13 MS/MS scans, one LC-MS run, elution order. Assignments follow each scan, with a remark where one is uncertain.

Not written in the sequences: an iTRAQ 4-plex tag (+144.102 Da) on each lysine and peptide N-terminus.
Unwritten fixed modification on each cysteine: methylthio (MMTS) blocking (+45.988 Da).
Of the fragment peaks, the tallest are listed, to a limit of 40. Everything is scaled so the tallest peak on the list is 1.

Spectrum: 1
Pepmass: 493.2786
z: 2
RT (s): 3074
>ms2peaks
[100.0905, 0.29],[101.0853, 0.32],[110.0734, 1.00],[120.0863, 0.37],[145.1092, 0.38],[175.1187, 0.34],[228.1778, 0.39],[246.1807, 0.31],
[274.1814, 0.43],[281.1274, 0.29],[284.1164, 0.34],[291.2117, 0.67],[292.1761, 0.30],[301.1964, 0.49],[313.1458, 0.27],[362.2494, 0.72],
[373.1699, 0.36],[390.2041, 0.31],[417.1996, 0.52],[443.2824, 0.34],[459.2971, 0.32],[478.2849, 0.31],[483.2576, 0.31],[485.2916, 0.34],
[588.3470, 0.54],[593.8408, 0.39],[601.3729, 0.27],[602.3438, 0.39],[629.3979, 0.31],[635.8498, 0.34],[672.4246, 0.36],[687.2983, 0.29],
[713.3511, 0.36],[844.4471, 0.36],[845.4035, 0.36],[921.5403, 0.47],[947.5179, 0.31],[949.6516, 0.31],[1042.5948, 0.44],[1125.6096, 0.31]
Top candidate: no reliable match

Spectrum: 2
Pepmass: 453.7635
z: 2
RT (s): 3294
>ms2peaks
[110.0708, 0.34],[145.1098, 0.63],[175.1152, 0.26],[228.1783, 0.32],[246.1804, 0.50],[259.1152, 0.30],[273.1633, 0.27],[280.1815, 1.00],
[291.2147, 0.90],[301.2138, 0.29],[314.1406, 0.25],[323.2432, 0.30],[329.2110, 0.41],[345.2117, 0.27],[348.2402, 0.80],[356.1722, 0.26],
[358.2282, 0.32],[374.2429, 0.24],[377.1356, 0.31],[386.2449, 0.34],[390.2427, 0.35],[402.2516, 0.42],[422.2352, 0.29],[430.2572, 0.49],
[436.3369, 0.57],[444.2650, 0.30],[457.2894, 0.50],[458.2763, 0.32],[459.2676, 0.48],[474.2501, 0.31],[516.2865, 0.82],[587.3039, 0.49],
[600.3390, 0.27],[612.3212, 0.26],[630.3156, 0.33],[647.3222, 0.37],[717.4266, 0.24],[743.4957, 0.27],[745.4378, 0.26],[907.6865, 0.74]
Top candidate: unassigned

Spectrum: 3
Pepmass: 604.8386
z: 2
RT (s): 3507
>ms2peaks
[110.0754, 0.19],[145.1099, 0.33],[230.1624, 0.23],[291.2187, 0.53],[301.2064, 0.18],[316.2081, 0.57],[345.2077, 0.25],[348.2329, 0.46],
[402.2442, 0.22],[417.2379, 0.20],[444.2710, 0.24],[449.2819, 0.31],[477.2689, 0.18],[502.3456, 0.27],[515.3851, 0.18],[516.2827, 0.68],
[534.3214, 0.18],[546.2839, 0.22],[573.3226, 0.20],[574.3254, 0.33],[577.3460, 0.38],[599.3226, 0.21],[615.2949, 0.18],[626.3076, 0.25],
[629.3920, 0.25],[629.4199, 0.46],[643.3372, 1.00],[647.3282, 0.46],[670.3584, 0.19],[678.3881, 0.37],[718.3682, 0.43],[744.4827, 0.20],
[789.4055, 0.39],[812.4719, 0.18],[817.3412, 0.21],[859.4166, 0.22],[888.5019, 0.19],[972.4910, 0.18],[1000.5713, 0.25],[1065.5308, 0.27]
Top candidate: unknown

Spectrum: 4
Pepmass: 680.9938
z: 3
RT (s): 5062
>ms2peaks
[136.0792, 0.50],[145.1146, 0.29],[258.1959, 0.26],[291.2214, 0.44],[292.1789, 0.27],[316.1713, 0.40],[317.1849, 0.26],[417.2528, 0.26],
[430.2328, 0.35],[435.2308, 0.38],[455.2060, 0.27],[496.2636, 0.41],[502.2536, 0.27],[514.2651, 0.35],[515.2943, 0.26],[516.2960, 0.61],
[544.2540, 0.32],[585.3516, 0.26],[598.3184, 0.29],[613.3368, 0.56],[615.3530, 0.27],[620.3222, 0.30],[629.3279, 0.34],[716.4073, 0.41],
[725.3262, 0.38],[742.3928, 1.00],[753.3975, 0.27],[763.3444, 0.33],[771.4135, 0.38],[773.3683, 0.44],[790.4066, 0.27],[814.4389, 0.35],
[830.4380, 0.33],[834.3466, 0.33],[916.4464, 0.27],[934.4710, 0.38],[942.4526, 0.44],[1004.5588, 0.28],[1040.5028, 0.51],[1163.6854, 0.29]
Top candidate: GNPTVEAEVHLENGAM[Oxidation]GR
Match confidence: low
Assigned peaks:
m/z 316.1713: b2
m/z 496.2636: b4-H2O
m/z 514.2651: b4
m/z 613.3368: b5
m/z 742.3928: b6
m/z 942.4526: b8

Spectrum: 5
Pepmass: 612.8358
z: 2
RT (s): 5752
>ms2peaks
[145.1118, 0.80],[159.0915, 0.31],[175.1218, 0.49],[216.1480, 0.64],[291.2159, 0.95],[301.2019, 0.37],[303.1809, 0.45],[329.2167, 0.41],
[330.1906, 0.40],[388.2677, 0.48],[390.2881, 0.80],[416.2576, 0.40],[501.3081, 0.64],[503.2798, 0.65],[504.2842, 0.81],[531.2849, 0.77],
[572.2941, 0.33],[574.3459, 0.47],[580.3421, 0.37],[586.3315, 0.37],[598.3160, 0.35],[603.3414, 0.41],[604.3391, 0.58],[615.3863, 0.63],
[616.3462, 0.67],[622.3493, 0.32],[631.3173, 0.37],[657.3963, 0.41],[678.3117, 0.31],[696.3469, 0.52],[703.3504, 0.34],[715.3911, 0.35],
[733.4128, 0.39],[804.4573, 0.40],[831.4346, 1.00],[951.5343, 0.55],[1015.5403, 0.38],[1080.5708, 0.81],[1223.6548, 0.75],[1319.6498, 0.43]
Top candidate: EFFGAAAIVR
Match confidence: moderate
Assigned peaks:
m/z 175.1218: y1
m/z 604.3391: p-NH3²⁺
m/z 657.3963: y7
m/z 696.3469: b5
m/z 804.4573: y8
m/z 951.5343: y9

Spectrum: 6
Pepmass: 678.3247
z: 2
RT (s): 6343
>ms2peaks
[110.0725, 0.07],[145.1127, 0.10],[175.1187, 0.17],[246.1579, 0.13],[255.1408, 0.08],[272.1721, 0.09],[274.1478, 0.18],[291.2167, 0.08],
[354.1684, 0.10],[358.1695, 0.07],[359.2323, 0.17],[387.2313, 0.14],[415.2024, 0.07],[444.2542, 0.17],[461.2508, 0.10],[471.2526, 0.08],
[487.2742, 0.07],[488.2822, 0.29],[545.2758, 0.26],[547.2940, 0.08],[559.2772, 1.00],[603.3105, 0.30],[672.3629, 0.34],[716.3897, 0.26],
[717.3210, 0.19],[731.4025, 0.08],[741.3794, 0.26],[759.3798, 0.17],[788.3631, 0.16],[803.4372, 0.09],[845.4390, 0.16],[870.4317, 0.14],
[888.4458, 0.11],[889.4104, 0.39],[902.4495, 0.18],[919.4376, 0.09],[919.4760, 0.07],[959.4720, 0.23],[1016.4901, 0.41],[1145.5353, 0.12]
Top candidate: no reliable match

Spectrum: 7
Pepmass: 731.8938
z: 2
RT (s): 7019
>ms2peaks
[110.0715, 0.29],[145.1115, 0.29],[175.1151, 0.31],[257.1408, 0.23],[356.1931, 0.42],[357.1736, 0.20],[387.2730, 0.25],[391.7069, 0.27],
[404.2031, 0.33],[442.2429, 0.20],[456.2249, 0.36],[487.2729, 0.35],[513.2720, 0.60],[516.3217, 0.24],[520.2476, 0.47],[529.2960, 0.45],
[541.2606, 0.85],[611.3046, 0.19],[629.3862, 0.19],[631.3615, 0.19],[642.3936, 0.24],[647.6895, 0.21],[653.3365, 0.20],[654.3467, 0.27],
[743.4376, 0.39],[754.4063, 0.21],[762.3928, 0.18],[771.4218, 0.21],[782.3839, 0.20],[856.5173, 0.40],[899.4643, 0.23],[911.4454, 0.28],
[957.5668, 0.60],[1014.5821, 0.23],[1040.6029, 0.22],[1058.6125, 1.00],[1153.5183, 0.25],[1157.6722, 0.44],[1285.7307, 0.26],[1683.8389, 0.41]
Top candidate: unassigned

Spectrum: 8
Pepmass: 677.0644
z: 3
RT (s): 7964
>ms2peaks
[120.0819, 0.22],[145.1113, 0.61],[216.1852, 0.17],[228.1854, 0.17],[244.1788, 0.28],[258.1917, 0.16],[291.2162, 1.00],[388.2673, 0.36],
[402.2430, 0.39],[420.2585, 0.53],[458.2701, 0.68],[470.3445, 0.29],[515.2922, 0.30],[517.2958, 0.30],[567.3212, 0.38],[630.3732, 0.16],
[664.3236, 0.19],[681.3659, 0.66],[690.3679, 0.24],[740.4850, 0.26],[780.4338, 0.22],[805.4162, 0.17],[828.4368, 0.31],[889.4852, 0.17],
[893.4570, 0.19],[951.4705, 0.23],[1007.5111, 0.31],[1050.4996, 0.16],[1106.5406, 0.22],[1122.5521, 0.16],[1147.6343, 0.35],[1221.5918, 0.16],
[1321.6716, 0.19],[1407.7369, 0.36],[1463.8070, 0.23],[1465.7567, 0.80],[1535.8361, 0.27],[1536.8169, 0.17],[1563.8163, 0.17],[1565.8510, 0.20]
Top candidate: LGMALSATPVTLQTLPK
Match confidence: moderate
Assigned peaks:
m/z 258.1917: b1
m/z 291.2162: y1
m/z 388.2673: y2
m/z 517.2958: b4
m/z 630.3732: b5
m/z 889.4852: b8

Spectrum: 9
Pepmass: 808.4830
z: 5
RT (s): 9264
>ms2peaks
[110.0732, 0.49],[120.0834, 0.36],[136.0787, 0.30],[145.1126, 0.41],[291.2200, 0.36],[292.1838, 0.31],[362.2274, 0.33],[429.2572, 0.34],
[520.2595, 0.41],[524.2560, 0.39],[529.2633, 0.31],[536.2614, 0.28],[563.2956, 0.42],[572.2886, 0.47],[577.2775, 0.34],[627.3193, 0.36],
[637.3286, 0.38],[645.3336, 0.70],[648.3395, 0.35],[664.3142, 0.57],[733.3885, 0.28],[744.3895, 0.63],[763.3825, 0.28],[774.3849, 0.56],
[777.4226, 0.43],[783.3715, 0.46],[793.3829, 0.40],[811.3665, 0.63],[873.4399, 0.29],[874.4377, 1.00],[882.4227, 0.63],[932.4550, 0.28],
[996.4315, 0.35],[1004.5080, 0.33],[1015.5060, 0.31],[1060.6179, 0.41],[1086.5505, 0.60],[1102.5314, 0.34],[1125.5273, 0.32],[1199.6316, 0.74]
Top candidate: no confident match

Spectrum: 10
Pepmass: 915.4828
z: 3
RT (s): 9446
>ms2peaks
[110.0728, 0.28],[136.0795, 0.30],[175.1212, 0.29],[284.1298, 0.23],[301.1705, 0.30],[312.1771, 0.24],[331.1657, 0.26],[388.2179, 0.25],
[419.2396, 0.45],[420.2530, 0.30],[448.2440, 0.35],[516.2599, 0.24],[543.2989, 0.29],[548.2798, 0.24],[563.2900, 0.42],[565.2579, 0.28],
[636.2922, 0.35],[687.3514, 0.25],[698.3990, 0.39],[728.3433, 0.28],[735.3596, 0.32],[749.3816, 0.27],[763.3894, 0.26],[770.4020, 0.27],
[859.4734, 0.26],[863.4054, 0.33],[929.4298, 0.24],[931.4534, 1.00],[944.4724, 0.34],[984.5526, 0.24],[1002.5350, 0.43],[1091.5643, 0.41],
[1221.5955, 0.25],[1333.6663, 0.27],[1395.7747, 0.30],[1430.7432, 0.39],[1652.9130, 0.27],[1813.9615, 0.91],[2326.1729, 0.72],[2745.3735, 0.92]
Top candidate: FGVDRPDLRNPLELTELTDLMR
Match confidence: high
Assigned peaks:
m/z 419.2396: y3
m/z 516.2599: y4-H2O
m/z 563.2900: b4
m/z 1091.5643: y9
m/z 1430.7432: y12
m/z 1813.9615: y15
m/z 2326.1729: b19

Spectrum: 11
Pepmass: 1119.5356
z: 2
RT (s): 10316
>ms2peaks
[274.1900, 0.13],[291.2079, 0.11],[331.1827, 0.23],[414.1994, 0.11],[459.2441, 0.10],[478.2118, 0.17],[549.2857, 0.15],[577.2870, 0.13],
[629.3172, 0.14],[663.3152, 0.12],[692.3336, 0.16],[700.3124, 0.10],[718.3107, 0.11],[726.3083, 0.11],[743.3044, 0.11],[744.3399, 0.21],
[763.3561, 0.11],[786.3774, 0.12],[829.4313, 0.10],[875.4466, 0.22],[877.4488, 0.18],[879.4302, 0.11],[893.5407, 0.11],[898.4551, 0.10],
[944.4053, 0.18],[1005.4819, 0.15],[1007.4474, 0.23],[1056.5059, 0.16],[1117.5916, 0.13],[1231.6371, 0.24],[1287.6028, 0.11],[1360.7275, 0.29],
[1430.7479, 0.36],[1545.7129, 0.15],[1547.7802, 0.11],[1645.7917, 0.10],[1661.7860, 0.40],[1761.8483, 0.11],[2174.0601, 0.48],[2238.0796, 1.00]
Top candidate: unidentified

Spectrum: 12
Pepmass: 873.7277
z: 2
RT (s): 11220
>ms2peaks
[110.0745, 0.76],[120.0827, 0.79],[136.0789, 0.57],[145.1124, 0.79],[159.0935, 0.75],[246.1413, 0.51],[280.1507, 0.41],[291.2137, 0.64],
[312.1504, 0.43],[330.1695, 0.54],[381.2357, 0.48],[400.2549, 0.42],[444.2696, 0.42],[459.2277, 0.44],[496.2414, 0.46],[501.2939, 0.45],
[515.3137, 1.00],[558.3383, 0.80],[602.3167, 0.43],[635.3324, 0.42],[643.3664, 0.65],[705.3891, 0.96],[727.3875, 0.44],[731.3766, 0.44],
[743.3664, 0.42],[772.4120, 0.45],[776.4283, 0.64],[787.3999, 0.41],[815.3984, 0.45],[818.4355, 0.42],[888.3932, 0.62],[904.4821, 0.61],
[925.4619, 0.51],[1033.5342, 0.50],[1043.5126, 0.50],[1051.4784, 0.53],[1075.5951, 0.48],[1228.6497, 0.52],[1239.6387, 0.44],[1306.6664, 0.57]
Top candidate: no peptide assigned

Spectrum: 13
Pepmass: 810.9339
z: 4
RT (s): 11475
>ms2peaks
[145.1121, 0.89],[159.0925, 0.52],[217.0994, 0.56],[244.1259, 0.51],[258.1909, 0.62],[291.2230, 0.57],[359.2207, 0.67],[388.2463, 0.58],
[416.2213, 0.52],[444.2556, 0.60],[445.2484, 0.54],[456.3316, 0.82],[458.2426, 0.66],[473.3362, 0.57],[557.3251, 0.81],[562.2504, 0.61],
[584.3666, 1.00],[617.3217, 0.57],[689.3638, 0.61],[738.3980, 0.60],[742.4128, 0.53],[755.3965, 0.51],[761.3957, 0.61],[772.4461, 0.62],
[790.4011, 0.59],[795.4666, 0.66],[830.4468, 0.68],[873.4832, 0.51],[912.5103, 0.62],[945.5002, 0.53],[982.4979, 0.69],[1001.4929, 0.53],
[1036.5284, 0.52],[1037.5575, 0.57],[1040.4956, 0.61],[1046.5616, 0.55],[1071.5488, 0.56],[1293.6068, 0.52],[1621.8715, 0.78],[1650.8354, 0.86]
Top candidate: not identified

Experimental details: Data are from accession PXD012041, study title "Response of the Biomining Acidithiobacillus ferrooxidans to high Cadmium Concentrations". In terms of species, the sample is from Acidithiobacillus ferrooxidans ATCC 53993. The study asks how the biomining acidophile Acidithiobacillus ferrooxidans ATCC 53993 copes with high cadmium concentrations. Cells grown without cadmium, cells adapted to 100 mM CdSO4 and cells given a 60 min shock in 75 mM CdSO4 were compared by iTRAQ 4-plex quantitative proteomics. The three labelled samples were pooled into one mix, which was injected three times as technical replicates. Digestion enzyme: trypsin. MS instrument: TripleTOF 5600.